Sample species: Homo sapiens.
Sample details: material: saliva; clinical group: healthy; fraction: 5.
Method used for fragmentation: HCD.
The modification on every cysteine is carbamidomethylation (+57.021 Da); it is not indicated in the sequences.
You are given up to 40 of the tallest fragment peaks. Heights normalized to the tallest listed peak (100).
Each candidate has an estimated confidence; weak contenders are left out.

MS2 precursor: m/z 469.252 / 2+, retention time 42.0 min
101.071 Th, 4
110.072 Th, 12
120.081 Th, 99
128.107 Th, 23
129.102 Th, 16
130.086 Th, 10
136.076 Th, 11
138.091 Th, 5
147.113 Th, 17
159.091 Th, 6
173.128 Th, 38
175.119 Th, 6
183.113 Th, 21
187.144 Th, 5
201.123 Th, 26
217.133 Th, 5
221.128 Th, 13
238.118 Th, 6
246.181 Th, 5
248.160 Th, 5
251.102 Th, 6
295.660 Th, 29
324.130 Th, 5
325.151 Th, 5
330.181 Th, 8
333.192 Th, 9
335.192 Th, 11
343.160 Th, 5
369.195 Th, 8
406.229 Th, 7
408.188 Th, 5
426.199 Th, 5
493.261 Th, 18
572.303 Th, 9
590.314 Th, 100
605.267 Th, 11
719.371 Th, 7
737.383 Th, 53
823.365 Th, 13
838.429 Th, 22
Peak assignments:
imm. F: 120.081
y1-H2O: 129.102
y1-NH3: 130.086
y1: 147.113
a2: 173.128
b2-H2O: 183.113
b2: 201.123
y2: 248.160
y6^2+: 295.660
b3-H2O: 330.181
y3: 335.192
int PSAS: 343.160
y7^2+: 369.195
y4: 406.229
y5: 493.261
y6-H2O: 572.303
y6: 590.314
y7-H2O: 719.371
y7: 737.383
y8: 838.429
Best match: VTFPSASTK (0.99)
PTMs: none; Formula: C42H68N10O14; Calculated monoisotopic mass: 936.4916 Da; Matched intensity: 76%; Precursor neutral mass: 936.489 Da